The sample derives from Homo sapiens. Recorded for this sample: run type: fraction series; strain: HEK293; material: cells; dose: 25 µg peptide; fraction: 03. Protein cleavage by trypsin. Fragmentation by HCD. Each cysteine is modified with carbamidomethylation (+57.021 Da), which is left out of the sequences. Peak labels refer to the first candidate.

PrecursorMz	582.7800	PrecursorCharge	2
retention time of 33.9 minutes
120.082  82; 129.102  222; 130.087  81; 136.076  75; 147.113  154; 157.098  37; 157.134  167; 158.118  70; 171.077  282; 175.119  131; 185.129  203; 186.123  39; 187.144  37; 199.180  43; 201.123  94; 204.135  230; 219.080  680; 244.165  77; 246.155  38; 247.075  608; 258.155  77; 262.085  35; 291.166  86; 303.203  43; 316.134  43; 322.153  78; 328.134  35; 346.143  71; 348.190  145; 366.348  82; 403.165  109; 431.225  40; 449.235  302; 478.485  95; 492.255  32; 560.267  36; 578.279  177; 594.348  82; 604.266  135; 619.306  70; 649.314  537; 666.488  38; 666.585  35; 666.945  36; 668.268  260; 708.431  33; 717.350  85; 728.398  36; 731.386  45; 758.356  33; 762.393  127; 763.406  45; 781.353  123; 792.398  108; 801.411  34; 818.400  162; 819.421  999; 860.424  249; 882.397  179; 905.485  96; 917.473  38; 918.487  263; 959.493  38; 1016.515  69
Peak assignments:
| m/z | ion |
|---|---|
| 147.11 | y1 +K |
| 204.14 | y2 +G |
| 291.17 | y3 +S |
| 348.19 | y4 +G |
| 449.24 | y5 +T |
| 578.28 | y6 +Q[Deamidated] |
| 649.31 | y7 +A |
| 762.39 | y8 +I |
| 819.42 | y9 +G |
| 918.49 | y10 +V |
| 247.08 | b2 +DM |
| 346.14 | b3 +V |
| 403.17 | b4 +G |
| 129.10 | y1-H2O |
| 130.09 | y1-NH3 |
| 186.12 | y2-H2O |
| 431.23 | y5-H2O |
| 560.27 | y6-H2O |
| 801.41 | y9-H2O |
| 328.13 | b3-H2O |
| 219.08 | a2 |
| 157.10 | internal VG |
| 157.13 | internal IA-CO |
| 185.13 | internal IA |
Match: DMVGIAQ[Deamidated]TGSGK (prob. 90%)
Theoretical neutral mass: 1163.5492 Da
Error: -3.3 ppm
Matched intensity: 61%
Backbone bonds with an ion: 10 of 11
Source protein: Probable ATP-dependent RNA helicase DDX17 (DDX17, Q92841)
Protein positions: 210-221
Taxon: Homo sapiens
Order taken from the database: D1-M2